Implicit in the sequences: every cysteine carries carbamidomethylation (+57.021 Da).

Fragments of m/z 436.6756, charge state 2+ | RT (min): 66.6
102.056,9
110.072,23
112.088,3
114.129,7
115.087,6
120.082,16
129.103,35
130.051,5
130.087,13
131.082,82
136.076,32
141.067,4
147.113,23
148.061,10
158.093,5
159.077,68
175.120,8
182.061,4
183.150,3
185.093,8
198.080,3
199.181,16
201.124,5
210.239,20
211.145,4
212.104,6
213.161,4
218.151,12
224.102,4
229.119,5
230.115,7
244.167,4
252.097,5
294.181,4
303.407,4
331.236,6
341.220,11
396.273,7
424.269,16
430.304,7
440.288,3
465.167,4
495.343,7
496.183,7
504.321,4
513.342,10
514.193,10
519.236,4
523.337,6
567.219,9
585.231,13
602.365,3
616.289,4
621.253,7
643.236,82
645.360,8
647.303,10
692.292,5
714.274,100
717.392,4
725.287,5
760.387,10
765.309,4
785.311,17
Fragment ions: [(102.056, "immonium E"), (120.082, "immonium F"), (130.051, "y1-H2O"), (131.082, "a2"), (141.067, "b2-H2O"), (148.061, "y1"), (159.077, "b2"), (212.104, "b3-H2O"), (230.115, "b3"), (496.183, "int PNFD[Cation:Na]"), (643.236, "y5"), (714.274, "y6"), (725.287, "b7"), (785.311, "y7")]
Likeliest peptide: SAAPNFDE and a sodium ion in place of a proton (+21.982 Da), position not fixed by the fragments
Match probability: 90%
Protein match: GEO09626p1 (ND-MLRQ, Q8SYJ2)
Taxon: Drosophila melanogaster
Precursor neutral mass: 871.337 Da

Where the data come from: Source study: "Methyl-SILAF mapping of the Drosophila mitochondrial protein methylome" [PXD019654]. The sample was prepared from Drosophila melanogaster. Proteolytic enzyme: trypsin. Fragmentation was done with HCD.